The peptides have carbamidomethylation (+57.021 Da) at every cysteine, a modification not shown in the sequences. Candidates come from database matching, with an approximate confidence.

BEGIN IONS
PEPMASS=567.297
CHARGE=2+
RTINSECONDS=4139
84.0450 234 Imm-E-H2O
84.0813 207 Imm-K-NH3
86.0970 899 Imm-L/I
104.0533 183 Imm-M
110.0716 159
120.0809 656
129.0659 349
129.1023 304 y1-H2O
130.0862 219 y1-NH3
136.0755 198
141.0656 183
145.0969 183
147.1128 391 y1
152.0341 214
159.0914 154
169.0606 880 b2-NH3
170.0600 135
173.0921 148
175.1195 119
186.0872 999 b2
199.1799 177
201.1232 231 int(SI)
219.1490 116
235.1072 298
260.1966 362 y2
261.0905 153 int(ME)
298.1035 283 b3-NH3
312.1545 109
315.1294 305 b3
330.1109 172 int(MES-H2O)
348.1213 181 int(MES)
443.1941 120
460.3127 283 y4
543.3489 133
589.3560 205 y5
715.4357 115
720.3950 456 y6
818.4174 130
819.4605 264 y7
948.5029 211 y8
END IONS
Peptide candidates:
- GQEVMESILK (prob. 0.99)
Molecular formula: C48H84N12O17S
Calculated monoisotopic mass: 1132.5798 Da
Share of listed intensity explained: 67%
Bonds covered: 7 of 9
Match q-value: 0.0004
Precursor neutral mass: 1132.579 Da
Residues the ladder does not order: G1-Q2, S7-I8

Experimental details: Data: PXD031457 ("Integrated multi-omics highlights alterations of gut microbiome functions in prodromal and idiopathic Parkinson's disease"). Proteins were proteolysed with trypsin. The instrument was Q Exactive HF.